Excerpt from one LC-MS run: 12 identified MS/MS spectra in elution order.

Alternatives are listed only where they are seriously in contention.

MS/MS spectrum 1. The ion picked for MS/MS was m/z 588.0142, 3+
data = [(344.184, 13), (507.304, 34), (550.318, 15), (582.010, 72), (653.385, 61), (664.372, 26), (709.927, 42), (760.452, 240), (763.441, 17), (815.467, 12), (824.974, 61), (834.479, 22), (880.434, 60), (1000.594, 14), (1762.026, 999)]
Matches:
  LETLGKTGKAVSYLGPK: 90%
Fragment assignments:
b3+: 344.184
y15+++: 507.304
y16+++: 550.318
prec-H2O+++: 582.010
y13++: 653.385
y6+: 664.372
y14++: 709.927
y15++: 760.452
y7+: 763.441
y16++: 824.974
y8+: 834.479
prec+: 1762.026

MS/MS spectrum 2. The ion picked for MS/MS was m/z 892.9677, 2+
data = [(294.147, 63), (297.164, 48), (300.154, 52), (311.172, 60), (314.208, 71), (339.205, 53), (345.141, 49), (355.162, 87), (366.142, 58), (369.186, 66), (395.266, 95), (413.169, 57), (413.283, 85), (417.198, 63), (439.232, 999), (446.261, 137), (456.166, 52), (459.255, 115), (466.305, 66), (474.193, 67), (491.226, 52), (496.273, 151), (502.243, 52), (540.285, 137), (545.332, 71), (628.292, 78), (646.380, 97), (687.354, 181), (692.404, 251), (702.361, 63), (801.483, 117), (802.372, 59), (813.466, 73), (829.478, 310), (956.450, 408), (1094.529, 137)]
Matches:
  LVTVAAHHPGDFTPSVH: 99%
Fragment assignments:
b3+: 314.208
b4-H2O+: 395.266
b4+: 413.283
internal-AAHH: 417.198
y4+: 439.232
b5-H2O+: 466.305
y5+: 540.285
y6+: 687.354
b7+: 692.404
y7+: 802.372
b8+: 829.478
y9+: 956.450

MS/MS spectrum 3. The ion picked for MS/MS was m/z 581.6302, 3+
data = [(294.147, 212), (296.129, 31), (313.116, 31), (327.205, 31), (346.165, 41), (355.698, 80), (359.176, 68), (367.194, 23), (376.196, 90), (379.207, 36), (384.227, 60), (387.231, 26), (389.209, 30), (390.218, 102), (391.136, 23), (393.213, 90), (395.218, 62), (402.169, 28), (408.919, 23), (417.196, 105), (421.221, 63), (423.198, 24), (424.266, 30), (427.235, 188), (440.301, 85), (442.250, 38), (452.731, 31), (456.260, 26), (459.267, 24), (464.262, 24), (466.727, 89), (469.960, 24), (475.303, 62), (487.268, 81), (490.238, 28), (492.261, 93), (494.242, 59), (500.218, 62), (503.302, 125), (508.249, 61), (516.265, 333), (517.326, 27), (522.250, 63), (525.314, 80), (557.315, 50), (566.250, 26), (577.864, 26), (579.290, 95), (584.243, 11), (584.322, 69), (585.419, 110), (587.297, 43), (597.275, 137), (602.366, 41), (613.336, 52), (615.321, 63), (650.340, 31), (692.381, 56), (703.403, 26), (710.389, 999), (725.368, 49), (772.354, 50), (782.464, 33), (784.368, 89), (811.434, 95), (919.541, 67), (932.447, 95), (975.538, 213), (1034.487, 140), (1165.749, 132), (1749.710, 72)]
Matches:
  VAAHHPGDFTPSVHASL: 90%
Fragment assignments:
internal-AHH: 346.165
y7++: 355.698
b4+: 379.207
internal-PSVH: 421.221
y4+: 427.235
b9++: 466.727
internal-PSVHA: 492.261
b10-H2O++: 508.249
b5+: 516.265
internal-PSVHAS: 579.290
y6+: 613.336
y7-H2O+: 692.381
y7+: 710.389
y8+: 811.434
b9+: 932.447

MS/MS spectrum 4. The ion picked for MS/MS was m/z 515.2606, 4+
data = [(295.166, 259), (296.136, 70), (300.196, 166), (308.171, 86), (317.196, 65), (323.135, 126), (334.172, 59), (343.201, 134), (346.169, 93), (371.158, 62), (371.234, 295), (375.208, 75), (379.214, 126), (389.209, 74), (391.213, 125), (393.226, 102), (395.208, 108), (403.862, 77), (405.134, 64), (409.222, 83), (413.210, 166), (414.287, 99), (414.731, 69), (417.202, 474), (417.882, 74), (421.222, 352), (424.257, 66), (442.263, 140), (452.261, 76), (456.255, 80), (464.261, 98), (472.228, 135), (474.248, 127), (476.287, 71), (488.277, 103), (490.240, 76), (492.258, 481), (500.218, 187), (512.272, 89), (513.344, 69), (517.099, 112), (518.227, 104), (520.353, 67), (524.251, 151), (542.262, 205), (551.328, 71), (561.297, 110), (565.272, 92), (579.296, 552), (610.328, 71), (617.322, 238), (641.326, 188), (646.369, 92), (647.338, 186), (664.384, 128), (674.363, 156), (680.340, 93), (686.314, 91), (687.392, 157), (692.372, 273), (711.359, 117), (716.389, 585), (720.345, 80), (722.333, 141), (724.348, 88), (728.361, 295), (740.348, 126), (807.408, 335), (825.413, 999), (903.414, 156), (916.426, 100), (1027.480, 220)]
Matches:
  VTVAAHHPGDFTPSVHASLD: 90%
Fragment assignments:
internal-HAS: 296.136
b3+: 300.196
internal-VHA: 308.171
internal-TVAA: 343.201
b4+: 371.234
internal-SVHA: 395.208
internal-HASL: 409.222
y8++: 413.210
internal-AAHH: 417.202
internal-PSVH: 421.222
b5-H2O+: 424.257
b5+: 442.263
internal-PSVHA: 492.258
internal-PGDFT: 518.227
y5-H2O+: 524.251
y5+: 542.262
y6+: 641.326
b7+: 716.389
y7+: 728.361
y14++: 740.348
y8-H2O+: 807.408
y8+: 825.413

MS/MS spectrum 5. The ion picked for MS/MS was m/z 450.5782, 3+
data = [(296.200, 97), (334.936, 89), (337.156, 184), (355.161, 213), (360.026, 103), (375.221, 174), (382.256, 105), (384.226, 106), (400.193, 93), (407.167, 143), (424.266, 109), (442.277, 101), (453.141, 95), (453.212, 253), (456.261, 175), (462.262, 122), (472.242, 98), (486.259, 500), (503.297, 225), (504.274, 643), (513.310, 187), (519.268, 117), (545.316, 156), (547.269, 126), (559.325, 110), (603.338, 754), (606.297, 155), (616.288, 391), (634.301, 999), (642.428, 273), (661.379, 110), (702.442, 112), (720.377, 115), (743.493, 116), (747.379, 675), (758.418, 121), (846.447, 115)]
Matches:
  FDRGASIVEDKL: 90%
Fragment assignments:
y3+: 375.221
internal-DRGA: 400.193
internal-VEDK: 472.242
y4-H2O+: 486.259
y4+: 504.274
a5+: 519.268
b5+: 547.269
y5+: 603.338
b6-H2O+: 616.288
b6+: 634.301
b7+: 747.379
b8+: 846.447

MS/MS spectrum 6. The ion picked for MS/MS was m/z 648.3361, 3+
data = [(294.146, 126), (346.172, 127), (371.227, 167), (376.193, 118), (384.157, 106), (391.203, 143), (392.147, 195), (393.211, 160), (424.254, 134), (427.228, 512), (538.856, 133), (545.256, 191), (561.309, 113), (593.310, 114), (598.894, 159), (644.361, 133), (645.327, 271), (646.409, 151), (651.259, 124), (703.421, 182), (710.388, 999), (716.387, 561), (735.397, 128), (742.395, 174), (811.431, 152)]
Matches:
  VTVAAHHPGDFTPSVHASL: 90%
Fragment assignments:
b4+: 371.227
b5-H2O+: 424.254
y4+: 427.228
b6-H2O+: 561.309
y7+: 710.388
b7+: 716.387
y8+: 811.431

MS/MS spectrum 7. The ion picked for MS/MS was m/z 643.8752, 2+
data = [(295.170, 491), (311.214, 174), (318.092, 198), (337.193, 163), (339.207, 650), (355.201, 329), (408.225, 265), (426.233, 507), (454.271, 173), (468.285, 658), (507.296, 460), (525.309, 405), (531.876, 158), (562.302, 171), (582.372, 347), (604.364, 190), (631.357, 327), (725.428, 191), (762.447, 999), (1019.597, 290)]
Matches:
  PAVASVPKELYL: 90%
Fragment assignments:
y2+: 295.170
a4+: 311.214
internal-PKE-H2O: 337.193
b4+: 339.207
internal-PKE: 355.201
b5-H2O+: 408.225
b5+: 426.233
internal-VPKE: 454.271
internal-PKEL: 468.285
b6-H2O+: 507.296
b6+: 525.309
b7-H2O+: 604.364
internal-PKELY: 631.357
y6+: 762.447
y9+: 1019.597

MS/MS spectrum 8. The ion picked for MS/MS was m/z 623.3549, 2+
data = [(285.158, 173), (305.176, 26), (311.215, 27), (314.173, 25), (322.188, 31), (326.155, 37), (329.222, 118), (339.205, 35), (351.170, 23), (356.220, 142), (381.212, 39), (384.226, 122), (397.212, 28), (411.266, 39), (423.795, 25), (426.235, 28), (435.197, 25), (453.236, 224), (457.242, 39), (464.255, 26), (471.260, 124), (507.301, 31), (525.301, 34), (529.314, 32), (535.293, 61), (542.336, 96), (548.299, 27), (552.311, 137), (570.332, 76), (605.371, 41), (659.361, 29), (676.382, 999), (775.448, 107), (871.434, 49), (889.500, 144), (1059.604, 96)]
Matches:
  SVGLNVPASVRF: 90%
Fragment assignments:
internal-GLN: 285.158
y2+: 322.188
b4-H2O+: 339.205
internal-VGLN: 384.226
b5+: 471.260
a6+: 542.336
b6-H2O+: 552.311
b6+: 570.332
y6-NH3+: 659.361
y6+: 676.382
y7+: 775.448
y8+: 889.500
y10+: 1059.604

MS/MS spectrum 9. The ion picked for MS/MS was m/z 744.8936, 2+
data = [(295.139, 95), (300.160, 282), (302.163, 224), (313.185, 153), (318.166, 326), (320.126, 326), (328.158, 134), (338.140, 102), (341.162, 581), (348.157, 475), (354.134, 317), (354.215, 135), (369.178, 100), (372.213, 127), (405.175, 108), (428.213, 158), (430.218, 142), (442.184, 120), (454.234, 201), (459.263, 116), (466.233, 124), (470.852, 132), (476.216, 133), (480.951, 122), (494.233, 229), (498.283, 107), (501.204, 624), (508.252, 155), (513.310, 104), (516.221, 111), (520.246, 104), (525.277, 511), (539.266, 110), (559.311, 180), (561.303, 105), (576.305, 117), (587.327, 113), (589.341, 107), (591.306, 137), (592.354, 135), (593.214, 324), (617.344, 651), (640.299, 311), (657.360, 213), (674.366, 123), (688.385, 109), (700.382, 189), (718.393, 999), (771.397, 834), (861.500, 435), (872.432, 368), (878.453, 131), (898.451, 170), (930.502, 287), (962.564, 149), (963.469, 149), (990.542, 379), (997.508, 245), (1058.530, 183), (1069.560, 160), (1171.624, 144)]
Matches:
  PSRYITPDQLADL: 90%
Fragment assignments:
y3-H2O+: 300.160
y3+: 318.166
internal-DQLA: 428.213
internal-PDQL: 454.234
y5+: 559.311
b5+: 617.344
internal-PDQLAD: 640.299
b6-H2O+: 700.382
b6+: 718.393
y7+: 771.397
y8+: 872.432
b9+: 1058.530
b10+: 1171.624

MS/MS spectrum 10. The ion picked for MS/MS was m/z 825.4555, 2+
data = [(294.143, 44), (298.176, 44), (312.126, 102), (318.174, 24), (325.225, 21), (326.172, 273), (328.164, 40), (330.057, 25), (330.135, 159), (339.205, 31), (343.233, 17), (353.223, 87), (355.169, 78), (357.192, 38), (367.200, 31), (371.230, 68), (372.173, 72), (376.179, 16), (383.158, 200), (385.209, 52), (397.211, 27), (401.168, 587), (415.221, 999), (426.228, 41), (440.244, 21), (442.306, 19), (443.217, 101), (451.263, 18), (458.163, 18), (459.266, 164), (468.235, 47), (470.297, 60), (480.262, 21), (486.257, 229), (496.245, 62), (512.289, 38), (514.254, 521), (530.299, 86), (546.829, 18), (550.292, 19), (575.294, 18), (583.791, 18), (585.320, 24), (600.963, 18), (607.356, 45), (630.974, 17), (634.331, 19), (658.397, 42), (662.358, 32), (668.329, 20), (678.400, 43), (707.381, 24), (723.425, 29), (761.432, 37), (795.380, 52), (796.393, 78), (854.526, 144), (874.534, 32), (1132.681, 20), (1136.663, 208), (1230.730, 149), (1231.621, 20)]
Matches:
  EEAALPGQPVKAPVML: 99%
Fragment assignments:
b3-H2O+: 312.126
internal-PVK: 325.225
b3+: 330.135
internal-ALPG: 339.205
internal-AALP: 353.223
b4-H2O+: 383.158
internal-EAAL: 385.209
b4+: 401.168
y4+: 459.266
a5+: 486.257
b5-H2O+: 496.245
b5+: 514.254
y5+: 530.299
internal-PGQPVK: 607.356
y6+: 658.397
b7+: 668.329
b8+: 796.393
y8+: 854.526
y11+: 1136.663

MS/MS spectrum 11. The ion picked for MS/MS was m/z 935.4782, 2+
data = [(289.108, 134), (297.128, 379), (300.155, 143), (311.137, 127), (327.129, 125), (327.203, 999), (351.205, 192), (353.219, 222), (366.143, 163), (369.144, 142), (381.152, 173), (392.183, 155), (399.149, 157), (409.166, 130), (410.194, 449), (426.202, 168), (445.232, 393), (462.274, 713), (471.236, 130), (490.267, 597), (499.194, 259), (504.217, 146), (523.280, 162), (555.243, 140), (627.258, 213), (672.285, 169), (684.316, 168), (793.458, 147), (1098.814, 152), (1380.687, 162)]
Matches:
  LVNYPEPYRSQILDY: 90%
Fragment assignments:
b3+: 327.203
y3-H2O+: 392.183
y3+: 410.194
a4+: 462.274
b4+: 490.267
y4+: 523.280
y11+: 1380.687

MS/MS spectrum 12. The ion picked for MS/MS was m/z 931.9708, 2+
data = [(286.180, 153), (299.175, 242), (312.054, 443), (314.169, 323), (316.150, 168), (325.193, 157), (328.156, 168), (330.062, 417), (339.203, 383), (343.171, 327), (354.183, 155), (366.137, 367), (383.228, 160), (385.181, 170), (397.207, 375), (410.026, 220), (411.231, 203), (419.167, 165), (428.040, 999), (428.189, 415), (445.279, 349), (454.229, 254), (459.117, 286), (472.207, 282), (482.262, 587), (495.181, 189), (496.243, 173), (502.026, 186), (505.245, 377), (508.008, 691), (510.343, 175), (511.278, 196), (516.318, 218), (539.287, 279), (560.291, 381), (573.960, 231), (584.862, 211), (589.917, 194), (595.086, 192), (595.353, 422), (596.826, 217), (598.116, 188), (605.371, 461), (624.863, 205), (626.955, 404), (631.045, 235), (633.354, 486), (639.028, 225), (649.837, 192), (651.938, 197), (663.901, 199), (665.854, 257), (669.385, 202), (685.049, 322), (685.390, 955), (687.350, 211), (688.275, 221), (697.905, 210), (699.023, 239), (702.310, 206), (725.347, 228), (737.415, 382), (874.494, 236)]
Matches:
  AELPALDMGGTSDPYVKV: 90%
Fragment assignments:
a3+: 286.180
b3+: 314.169
b4+: 411.231
b5+: 482.262
b6+: 595.353
y5+: 605.371

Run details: Species of origin: Camelus dromedarius. Sample conditions: run type: fraction series; material: supraoptic nucleus; setting: winter; extract: aqueous 2,5-dihydroxybenzoic acid extract, C18 HPLC fraction. Measurement was carried out with no protease digestion. Instrument of acquisition: impact HD.